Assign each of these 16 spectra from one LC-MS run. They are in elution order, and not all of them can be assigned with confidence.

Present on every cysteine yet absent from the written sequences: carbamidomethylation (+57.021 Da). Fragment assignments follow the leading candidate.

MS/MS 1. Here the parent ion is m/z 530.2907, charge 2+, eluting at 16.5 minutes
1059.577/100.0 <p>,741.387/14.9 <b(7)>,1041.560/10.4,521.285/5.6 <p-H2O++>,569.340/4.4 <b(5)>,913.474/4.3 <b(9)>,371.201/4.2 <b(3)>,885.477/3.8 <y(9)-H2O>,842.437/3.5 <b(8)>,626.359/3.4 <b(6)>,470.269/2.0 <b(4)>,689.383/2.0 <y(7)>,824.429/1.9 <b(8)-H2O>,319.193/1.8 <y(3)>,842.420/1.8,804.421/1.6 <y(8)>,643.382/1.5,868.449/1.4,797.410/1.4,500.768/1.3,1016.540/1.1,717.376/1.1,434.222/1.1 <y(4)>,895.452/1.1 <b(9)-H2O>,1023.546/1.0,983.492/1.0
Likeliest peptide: RVDVVGDTAK
Probability: 99%
Alternative assignments: n/a

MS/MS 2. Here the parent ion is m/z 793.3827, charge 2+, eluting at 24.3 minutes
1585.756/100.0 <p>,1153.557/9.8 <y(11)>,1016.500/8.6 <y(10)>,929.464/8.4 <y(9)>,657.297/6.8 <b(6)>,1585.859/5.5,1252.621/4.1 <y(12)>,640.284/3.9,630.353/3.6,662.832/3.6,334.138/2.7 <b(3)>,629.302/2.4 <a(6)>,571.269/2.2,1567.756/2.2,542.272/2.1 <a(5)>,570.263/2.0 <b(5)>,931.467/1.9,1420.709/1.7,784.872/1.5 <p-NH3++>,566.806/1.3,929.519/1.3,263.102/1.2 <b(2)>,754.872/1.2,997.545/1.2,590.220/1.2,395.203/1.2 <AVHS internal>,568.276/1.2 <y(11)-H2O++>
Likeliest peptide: FDAVHSPTEGVVDGR
Probability: 90%
Alternative assignments: n/a

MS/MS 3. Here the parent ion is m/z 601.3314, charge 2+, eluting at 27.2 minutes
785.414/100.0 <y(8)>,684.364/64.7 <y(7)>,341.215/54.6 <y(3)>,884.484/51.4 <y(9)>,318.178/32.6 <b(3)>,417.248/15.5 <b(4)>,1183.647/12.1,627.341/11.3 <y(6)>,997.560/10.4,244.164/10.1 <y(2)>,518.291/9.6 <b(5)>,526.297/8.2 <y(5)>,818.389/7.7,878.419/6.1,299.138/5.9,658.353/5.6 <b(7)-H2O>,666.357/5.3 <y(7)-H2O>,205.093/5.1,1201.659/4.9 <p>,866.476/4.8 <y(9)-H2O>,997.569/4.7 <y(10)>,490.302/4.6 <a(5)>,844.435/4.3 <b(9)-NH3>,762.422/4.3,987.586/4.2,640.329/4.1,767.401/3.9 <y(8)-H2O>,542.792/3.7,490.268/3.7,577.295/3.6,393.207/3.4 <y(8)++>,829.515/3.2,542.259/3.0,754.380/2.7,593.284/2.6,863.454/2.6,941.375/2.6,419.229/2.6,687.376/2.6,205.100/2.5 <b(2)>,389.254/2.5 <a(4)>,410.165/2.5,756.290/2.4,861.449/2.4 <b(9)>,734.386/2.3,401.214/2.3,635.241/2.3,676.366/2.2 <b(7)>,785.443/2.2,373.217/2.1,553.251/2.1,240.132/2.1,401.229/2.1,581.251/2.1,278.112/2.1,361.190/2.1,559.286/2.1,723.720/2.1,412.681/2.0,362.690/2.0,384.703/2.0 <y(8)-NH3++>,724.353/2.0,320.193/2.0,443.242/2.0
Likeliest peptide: GFIVTGTGQPPK
Probability: 99%
Alternative assignments: n/a

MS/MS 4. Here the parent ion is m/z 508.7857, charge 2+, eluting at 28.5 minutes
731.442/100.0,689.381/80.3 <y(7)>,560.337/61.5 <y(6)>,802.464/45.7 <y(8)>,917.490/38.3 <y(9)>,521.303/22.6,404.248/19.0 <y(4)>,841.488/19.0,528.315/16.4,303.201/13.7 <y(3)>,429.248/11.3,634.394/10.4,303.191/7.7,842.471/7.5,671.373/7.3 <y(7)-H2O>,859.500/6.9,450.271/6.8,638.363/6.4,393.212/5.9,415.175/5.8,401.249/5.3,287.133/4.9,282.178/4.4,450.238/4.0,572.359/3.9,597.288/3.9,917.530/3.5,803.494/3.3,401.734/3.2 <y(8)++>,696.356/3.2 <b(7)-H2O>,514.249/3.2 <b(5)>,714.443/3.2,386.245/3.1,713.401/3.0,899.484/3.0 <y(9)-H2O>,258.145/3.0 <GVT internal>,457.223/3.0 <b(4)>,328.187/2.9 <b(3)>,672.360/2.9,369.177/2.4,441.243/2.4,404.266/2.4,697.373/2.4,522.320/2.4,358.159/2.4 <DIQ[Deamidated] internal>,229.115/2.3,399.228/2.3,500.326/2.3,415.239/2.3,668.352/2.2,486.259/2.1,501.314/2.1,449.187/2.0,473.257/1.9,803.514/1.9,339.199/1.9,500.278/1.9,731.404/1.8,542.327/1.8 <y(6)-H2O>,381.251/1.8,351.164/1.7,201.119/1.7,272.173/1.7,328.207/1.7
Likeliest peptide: VDIQ[Deamidated]GVTVGK
Probability: 99%
Alternative assignments: n/a

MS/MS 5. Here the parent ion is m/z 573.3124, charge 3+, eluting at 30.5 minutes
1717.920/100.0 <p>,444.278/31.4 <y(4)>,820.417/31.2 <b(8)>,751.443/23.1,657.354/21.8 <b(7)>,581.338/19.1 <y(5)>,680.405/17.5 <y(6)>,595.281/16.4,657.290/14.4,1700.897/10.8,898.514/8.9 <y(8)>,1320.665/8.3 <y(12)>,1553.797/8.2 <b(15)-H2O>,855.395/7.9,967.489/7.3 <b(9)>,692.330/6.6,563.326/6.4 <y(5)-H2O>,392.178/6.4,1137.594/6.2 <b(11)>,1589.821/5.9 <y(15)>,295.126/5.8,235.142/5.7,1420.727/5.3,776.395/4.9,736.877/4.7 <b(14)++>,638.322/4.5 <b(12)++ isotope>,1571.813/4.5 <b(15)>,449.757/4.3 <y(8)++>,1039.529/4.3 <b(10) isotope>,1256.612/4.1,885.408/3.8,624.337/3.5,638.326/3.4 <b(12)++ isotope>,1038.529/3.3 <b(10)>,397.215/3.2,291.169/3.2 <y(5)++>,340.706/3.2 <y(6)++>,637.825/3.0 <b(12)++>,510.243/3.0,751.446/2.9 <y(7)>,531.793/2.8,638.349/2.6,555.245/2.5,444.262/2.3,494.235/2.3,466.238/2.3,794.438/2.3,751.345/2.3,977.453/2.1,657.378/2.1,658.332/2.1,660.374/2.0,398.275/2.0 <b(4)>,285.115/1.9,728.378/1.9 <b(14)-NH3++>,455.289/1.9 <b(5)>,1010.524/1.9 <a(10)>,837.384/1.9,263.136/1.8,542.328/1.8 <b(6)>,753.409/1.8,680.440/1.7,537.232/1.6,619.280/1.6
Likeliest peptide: KGLVGSDYFAVHPTVK
Probability: 99%
Alternative assignments: n/a

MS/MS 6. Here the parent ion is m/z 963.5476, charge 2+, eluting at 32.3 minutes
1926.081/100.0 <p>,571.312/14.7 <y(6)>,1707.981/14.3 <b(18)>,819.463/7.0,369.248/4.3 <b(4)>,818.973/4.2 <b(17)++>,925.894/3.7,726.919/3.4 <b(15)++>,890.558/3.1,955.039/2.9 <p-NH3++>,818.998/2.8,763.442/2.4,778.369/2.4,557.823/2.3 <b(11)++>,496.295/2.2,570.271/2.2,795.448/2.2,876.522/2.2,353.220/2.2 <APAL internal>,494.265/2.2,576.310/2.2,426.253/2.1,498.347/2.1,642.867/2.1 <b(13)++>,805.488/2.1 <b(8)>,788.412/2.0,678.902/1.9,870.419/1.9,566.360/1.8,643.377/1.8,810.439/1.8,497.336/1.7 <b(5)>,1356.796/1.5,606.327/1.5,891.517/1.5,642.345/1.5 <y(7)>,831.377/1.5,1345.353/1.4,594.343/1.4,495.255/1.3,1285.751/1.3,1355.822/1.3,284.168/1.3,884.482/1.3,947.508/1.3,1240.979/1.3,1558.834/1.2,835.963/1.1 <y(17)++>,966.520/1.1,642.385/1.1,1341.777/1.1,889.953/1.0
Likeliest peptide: ALALKPNPTHAAVAPALAAE
Probability: 99%
Alternative assignments: n/a

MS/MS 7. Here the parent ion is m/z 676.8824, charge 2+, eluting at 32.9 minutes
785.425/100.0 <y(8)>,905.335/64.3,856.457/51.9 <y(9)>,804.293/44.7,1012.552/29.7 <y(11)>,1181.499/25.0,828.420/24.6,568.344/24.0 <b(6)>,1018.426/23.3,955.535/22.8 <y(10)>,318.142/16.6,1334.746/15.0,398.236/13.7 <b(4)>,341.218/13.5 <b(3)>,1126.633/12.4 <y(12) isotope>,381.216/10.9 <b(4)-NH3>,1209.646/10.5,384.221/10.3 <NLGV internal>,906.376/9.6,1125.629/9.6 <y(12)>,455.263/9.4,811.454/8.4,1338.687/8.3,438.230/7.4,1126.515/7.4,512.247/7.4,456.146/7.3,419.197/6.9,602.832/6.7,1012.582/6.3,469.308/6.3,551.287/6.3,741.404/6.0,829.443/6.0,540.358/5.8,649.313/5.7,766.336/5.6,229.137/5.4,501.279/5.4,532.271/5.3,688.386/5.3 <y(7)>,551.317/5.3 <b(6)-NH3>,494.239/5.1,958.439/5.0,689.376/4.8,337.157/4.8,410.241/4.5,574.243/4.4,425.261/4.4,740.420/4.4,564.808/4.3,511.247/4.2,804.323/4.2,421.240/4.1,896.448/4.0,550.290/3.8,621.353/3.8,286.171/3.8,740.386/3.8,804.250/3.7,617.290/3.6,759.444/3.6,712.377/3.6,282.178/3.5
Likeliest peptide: INLGVAPGIGGTQR
Probability: 90%
Alternative assignments: n/a

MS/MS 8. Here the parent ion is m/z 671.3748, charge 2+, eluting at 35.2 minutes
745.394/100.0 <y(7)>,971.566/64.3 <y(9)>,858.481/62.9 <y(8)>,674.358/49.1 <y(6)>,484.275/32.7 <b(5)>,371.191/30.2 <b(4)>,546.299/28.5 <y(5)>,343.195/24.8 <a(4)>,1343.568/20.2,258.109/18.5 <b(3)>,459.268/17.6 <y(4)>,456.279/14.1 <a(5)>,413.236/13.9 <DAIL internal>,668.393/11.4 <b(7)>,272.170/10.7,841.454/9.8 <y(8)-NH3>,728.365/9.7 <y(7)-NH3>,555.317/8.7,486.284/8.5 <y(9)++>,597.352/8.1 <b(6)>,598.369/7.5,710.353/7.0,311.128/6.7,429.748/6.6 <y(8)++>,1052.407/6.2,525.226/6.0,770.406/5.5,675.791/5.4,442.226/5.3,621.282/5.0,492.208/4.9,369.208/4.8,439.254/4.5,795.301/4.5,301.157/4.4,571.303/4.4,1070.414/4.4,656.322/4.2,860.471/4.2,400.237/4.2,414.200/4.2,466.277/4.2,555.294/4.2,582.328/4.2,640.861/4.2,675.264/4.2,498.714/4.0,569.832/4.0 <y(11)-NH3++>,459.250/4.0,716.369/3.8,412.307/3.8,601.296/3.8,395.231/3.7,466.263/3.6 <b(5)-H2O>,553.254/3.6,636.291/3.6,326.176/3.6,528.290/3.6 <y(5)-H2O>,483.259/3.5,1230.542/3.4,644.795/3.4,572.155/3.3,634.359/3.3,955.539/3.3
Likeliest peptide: ADAILLAQSGLNR
Probability: 99%
Alternative assignments: n/a

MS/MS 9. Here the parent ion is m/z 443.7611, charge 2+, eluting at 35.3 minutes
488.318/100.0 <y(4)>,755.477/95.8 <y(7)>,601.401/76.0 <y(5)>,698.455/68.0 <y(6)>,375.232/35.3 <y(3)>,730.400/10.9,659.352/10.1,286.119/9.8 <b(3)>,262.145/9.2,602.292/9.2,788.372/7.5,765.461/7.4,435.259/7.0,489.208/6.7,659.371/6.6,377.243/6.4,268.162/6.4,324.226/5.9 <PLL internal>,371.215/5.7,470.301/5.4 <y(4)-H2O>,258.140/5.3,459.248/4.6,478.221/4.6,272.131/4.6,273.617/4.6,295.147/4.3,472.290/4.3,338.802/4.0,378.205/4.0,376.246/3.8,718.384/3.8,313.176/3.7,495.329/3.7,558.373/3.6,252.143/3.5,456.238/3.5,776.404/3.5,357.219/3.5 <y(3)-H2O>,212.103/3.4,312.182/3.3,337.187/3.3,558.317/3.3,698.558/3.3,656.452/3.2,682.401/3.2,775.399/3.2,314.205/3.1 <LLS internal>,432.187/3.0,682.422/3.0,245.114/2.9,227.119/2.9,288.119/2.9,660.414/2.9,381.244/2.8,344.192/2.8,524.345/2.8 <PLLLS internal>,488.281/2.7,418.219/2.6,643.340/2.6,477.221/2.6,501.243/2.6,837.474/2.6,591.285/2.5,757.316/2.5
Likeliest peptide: MGPLLLSR
Probability: 99%
Alternative assignments: n/a

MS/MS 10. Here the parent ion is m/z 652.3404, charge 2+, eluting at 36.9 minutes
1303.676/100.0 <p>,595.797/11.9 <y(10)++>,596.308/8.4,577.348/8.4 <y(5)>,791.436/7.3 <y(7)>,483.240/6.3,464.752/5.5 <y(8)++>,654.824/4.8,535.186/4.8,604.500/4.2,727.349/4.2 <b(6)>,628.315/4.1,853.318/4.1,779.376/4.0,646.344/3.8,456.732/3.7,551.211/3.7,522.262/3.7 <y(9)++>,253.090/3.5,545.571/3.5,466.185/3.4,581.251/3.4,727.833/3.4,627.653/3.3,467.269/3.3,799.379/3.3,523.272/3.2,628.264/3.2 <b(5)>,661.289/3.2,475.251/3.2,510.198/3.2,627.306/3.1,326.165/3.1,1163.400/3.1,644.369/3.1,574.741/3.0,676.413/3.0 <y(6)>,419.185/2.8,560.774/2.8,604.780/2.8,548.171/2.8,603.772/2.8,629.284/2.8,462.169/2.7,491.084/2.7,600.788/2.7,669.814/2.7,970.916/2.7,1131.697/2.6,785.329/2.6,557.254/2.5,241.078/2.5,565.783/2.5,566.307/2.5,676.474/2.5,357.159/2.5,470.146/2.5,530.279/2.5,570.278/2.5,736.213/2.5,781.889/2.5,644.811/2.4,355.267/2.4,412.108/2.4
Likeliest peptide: IFDHDVALAFR
Probability: 90%
Alternative assignments: n/a

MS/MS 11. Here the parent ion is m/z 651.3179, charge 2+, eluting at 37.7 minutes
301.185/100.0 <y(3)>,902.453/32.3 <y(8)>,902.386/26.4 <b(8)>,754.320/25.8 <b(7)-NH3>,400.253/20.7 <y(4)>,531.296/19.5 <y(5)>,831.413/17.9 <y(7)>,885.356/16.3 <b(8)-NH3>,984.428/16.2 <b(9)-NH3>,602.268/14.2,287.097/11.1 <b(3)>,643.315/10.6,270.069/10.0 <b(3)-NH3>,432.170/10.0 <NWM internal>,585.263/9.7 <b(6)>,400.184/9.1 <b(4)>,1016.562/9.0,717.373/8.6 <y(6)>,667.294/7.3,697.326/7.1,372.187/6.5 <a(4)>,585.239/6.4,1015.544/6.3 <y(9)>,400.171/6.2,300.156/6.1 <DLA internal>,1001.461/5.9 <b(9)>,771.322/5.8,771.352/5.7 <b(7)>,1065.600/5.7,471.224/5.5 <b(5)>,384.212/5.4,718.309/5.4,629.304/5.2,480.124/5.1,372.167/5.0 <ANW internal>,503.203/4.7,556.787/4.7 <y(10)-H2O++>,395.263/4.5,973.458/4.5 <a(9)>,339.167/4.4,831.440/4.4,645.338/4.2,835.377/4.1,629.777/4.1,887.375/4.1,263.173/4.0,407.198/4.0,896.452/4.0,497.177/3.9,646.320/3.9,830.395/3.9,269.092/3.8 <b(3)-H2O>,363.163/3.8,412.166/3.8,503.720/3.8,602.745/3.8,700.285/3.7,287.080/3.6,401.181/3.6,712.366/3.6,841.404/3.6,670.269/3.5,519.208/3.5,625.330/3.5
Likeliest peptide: NGDLANWMVPGK
Probability: 99%
Alternative assignments: n/a

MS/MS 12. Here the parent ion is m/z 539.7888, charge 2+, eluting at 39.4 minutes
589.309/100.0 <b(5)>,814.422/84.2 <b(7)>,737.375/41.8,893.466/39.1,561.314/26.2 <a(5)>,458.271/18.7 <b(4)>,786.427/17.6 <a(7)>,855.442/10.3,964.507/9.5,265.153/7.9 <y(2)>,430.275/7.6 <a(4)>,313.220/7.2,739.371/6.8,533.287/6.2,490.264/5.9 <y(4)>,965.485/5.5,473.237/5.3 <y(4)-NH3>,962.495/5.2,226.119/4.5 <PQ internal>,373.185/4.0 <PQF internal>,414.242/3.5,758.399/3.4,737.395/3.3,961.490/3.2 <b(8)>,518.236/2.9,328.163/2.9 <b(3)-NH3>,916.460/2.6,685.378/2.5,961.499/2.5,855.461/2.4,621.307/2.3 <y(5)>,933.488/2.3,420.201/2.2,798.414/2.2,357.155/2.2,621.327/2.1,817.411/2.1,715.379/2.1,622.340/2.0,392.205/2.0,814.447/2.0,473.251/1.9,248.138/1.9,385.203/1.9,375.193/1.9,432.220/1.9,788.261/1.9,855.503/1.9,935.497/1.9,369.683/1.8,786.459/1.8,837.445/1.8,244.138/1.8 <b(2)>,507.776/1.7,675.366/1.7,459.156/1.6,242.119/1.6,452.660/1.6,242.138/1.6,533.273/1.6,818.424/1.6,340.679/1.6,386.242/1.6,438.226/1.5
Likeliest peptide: RSTIMPQFV
Probability: 98%
Alternative assignments: n/a

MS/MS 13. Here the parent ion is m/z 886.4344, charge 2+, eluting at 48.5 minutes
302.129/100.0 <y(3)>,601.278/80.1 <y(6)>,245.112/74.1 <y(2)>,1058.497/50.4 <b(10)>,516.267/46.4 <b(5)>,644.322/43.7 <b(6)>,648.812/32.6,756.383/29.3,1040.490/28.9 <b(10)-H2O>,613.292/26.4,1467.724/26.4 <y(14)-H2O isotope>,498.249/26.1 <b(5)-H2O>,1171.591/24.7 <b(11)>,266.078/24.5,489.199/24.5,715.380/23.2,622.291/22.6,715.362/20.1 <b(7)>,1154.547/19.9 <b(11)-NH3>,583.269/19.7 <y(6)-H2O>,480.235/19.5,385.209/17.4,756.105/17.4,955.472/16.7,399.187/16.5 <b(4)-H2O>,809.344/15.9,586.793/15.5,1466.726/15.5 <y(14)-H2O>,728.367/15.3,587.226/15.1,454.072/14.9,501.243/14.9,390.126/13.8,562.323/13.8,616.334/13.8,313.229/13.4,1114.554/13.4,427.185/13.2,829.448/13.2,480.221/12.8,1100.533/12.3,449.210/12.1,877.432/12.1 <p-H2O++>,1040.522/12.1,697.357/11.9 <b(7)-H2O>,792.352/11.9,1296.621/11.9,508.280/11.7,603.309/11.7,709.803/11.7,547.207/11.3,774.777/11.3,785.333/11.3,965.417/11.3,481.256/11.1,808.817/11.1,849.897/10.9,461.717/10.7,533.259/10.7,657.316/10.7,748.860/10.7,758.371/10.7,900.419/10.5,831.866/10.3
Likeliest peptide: SLSEVQADDLILDAGPE
Probability: 90%
Alternative assignments: n/a

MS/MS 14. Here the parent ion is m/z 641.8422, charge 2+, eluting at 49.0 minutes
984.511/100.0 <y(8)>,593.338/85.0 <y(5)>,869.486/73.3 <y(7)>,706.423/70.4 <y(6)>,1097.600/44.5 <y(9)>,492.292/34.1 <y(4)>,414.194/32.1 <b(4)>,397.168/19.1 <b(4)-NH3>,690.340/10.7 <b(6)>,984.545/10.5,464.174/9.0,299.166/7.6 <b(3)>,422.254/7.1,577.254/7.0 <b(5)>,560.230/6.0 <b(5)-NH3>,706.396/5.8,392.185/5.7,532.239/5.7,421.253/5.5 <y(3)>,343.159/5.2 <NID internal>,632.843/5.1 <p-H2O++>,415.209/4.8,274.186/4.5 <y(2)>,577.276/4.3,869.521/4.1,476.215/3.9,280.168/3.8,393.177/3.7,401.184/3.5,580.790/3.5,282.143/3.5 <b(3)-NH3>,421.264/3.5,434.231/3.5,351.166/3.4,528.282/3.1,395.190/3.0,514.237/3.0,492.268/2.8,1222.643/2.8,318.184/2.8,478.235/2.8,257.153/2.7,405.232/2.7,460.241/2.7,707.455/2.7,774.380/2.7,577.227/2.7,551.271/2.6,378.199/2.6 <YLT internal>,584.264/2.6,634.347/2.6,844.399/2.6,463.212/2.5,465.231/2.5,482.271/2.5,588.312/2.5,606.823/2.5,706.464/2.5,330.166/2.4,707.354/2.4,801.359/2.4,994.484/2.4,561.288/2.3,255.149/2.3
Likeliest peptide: ANIDYLTAFVR
Probability: 99%
Alternative assignments: n/a

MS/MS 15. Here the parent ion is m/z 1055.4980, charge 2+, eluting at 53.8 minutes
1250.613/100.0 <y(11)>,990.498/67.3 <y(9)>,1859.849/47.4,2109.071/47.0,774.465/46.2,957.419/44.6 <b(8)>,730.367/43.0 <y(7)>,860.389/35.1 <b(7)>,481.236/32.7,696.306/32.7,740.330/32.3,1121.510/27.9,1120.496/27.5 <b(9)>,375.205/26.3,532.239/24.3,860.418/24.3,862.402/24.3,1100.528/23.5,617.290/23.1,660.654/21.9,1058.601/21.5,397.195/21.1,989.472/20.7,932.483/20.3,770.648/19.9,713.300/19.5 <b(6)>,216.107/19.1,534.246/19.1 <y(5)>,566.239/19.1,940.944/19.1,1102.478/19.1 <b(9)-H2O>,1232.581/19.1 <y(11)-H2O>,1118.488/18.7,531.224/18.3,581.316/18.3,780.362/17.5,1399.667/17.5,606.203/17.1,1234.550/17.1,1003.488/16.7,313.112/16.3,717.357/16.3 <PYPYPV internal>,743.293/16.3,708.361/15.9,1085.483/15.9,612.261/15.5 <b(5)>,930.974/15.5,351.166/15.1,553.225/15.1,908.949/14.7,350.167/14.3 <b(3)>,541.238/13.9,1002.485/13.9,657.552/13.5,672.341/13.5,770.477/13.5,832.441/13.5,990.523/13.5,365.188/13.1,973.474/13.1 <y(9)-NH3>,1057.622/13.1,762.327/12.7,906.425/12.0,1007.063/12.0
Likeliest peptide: VYSDFTFPYPYPVSQSVN
Probability: 75%
Alternative assignments: other (25%)

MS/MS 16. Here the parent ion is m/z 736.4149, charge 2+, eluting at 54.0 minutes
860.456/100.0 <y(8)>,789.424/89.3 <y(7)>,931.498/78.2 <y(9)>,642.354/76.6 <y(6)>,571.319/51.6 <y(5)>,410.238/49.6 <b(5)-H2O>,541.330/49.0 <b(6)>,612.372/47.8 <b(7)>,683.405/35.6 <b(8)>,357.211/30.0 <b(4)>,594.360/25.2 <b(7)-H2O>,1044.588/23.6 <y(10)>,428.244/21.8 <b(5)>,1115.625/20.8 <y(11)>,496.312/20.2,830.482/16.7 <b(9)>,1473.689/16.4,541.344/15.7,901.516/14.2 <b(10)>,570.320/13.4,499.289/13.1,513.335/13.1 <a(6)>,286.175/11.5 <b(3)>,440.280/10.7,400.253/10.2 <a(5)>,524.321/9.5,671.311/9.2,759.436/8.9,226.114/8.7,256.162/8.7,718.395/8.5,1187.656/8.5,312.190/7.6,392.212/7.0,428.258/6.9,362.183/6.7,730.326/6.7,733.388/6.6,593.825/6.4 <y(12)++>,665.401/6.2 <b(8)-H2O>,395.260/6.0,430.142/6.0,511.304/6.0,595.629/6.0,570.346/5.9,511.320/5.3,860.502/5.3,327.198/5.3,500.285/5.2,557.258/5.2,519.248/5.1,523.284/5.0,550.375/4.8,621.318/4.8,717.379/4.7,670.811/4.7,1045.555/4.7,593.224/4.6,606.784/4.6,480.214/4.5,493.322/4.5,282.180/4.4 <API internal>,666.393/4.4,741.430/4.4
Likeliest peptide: TALAALAAFAPIEGR
Probability: 99%
Alternative assignments: n/a

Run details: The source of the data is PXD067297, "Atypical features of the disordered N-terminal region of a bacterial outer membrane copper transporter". Species sampled: Caulobacter vibrioides NA1000. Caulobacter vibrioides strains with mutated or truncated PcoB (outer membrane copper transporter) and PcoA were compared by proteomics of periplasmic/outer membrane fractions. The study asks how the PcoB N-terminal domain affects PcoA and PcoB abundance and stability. Sample conditions: strain: NA1000; medium: PYE. Proteolysis: trypsin. The mass spectrometer was timsTOF Pro.